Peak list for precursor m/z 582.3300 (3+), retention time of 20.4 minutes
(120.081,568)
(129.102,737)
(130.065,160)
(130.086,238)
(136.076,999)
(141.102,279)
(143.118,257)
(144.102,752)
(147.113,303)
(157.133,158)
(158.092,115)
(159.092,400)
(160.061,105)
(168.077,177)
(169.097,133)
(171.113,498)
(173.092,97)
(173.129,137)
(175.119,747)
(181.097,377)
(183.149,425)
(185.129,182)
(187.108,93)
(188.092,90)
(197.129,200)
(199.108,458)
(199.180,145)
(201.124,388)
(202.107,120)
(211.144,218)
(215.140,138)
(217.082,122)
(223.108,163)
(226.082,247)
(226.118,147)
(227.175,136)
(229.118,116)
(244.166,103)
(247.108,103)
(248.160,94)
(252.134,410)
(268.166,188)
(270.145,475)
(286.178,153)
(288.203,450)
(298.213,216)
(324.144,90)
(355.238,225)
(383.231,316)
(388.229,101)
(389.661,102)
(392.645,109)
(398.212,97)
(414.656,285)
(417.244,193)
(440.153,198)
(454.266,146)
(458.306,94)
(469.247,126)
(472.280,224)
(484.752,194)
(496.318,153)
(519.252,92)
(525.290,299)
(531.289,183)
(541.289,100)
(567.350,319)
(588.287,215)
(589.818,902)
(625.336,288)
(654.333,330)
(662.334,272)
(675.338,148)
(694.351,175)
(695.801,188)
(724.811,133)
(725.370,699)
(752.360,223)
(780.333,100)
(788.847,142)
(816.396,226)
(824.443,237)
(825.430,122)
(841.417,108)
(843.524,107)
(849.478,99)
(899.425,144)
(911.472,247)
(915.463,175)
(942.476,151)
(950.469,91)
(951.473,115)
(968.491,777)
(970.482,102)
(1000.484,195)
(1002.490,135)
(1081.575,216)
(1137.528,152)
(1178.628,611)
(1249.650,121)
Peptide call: PTALLAPLGSVAEHNVR (99%)
Mods: none | Precursor error: +2.9 ppm | Matched intensity: 40% | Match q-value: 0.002 | Residues whose order the peaks leave open: P1-T2, N15-V16
Labelled peaks:
175.12,y1
388.23,y3
525.29,y4
654.33,y5
725.37,y6
824.44,y7
911.47,y8
968.49,y9
484.75,y9 2+
1081.58,y10
541.29,y10 2+
1178.63,y11
589.82,y11 2+
625.34,y12 2+
199.11,b2
270.15,b3
383.23,b4
496.32,b5
567.35,b6
158.09,y1-NH3
951.47,y9-NH3
181.10,b2-H2O
252.13,b3-H2O
171.11,a2
268.17,internal PLG
286.18,internal TAL
298.21,internal ALL
454.27,internal PLGSV

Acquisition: The digesting enzyme was trypsin. For these measurements the instrument was Q Exactive HF and fragmentation was done by HCD.